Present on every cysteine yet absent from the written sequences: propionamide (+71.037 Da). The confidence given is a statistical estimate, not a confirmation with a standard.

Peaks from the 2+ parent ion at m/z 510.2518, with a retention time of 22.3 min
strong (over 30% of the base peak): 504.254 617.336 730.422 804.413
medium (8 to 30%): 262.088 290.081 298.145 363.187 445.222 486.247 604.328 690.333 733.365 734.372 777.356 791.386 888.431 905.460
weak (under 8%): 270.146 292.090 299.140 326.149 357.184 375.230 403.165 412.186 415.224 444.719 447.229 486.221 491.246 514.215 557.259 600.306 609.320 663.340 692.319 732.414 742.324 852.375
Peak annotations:
- a2+, 262.088
- b2+, 290.081
- b3+, 403.165
- y4+, 447.229
- y5-H2O+, 486.247
- y5+, 504.254
- y6-NH3+, 600.306
- y6+, 617.336
- y7+, 730.422
Assignment: DCLIGSGQR
P(correct): 0.99
Formula: C40H70N14O15S
Theoretical neutral mass: 1018.4866 Da
Share of listed intensity explained: 49%
Backbone bonds with an ion: 4 of 8
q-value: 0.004
Source protein: Translation initiation factor eIF2B subunit gamma (EIF2B3, Q9NR50)
Location: 423-431
Organism: Homo sapiens
Residues the ladder does not order: D1-C2, S6-R9

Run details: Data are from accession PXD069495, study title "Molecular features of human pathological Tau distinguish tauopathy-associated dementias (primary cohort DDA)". This one is from Homo sapiens. Experimental condition: material: cerebral cortex; clinical group: Alzheimer disease; extract: sarkosyl-insoluble fraction. Enzyme used for proteolysis: trypsin. Source instrument: timsTOF Pro.